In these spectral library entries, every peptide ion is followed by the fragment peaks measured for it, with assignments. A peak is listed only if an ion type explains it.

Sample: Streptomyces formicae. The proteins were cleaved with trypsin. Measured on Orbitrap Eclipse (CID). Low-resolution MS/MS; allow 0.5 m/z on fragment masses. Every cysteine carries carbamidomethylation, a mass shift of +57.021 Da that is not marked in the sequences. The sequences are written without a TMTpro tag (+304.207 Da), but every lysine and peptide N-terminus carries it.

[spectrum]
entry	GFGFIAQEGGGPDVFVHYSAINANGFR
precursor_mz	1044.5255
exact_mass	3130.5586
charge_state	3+
m/z (Th)	RelativeIntensity	ion
625.27	21	y11(2+)
678.31	28	y6
713.40	39	b4
714.32	16	b4 M+1
791.43	24	y7
826.47	57	b5
827.51	30	b5 M+1
862.47	27	y8
897.48	55	b6
898.47	22	b6 M+1
949.49	78	y9
950.45	42	y9 M+1
989.44	17	y19(2+)
1010.99	53	b17(2+)
1025.51	37	b7
1026.55	18	b7 M+1
1092.48	34	b18(2+)
1112.53	94	y10
1113.51	75	y10 M+1
1135.99	29	b19(2+)
1154.58	63	b8
1155.57	44	b8 M+1
1171.50	24	b20(2+)
1211.57	18	b9
1228.07	29	b21(2+)
1249.57	100	y11
1250.60	99	y11 M+1
1268.66	26	b10
1269.61	20	b10 M+1
1285.10	16	b22(2+)
1325.59	43	b11
1326.68	36	b11 M+1
1348.68	32	y12
1377.58	18	b24(2+) or y26-NH3(2+)
1479.68	22	b26(2+)
1495.72	38	y13
1537.72	32	b13
1538.69	34	b13 M+1
1882.92	23	b16
1883.94	31	b16 M+1
Posterior probability: 0.99

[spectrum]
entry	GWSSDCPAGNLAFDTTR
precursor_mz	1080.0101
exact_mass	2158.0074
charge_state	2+
m/z (Th)	RelativeIntensity	ion
362.24	4	b1
377.15	11	y3
492.13	4	y4
520.38	3	a2
548.31	7	b2
635.39	6	b3
639.30	5	y5
710.28	11	y6
722.42	3	b4
823.34	5	y7
837.42	76	b5
838.28	7	b5 M+1
937.35	3	y8
969.40	4	a6
994.47	11	y9
997.41	19	b6
998.55	2	b6 M+1
1065.54	3	y10
1162.55	32	y11
1163.57	4	y11 M+1
1165.43	7	b8
1222.50	4	b9
1304.48	5	y12-H2O
1305.52	10	y12-NH3
1322.59	100	y12
1323.58	22	y12 M+1
1336.55	6	b10
1421.66	2	a11
1437.59	7	y13
1449.64	10	b11
1520.62	11	b12
1521.56	2	b12 M+1
1524.63	10	y14
1525.58	3	y14 M+1
1611.60	20	y15
1612.67	6	y15 M+1
1667.78	8	b13
1764.74	3	b14-H2O
1782.72	23	b14
1783.78	8	b14 M+1
1797.70	8	y16
1798.74	2	y16 M+1
1984.72	4	b16
1985.77	6	b16 M+1
Posterior probability: 0.99

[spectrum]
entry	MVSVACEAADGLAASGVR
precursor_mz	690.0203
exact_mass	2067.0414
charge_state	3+
m/z (Th)	RelativeIntensity	ion
331.19	42	y3
418.28	53	y4
489.24	57	y5
490.14	16	y5 M+1
543.31	22	y6-NH3
560.29	39	y6
561.41	19	y6 M+1
612.37	37	b9(2+)
638.91	41	y13(2+)
673.37	24	y7
698.24	24	b11(2+)
730.41	23	y8
754.90	47	b12(2+)
790.88	100	b13(2+)
826.35	82	b14(2+)
845.39	16	y9
869.38	20	b15(2+)
947.96	52	b17(2+)
Posterior probability: 0.99

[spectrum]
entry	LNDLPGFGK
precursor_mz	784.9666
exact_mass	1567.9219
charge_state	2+
m/z (Th)	RelativeIntensity	ion
418.27	10	b1
451.26	8	y1
508.35	18	y2
647.36	97	b3
648.33	9	b3 M+1
655.30	7	y3
712.46	12	y4
760.44	79	b4
775.90	10	precursor-H2O(2+)
809.50	100	y5
810.46	10	y5 M+1
922.56	62	y6
923.73	7	y6 M+1
1037.56	8	y7
1061.54	14	b7
1151.58	19	y8
1152.55	9	y8 M+1
Posterior probability: 0.99